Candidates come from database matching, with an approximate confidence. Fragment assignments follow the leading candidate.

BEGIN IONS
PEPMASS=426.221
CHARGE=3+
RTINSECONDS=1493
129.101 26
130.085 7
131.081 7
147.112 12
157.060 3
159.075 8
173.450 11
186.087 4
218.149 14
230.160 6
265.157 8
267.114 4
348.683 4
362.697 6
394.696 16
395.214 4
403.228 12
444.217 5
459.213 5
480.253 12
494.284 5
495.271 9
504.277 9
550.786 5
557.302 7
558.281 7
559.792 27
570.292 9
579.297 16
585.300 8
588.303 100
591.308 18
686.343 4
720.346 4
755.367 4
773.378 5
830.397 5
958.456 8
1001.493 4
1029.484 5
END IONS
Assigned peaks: 147.112: y1+; 218.149: y2+; 403.228: y4+; 504.277: y5+; 591.308: y6+; 720.346: y7+; 495.271: y9++; 559.792: y10++; 588.303: y11++; 159.075: b2+; 444.217: b4+; 557.302: b5+; 686.343: b6+; 773.378: b7+; 129.101: y1-H2O+; 130.085: y1-NH3+; 550.786: y10-H2O++; 579.297: y11-H2O++; 755.367: b7-H2O+; 131.081: a2+; 186.087: GQ internal
Call: TGERIESTGQAK 0.99
Intensity explained: 70%
Bonds covered: 10 of 11
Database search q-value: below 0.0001
Source protein: PRD domain-containing protein (WMQ36_09655, A0ABV1D5G9)
Position in protein: 37-48
Organism: Enterocloster hominis
Measured neutral mass: 1275.641 Da
Order not fixed by the main ion series: G9-Q10

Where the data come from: The digesting enzyme was trypsin. Which instrument? Orbitrap Fusion.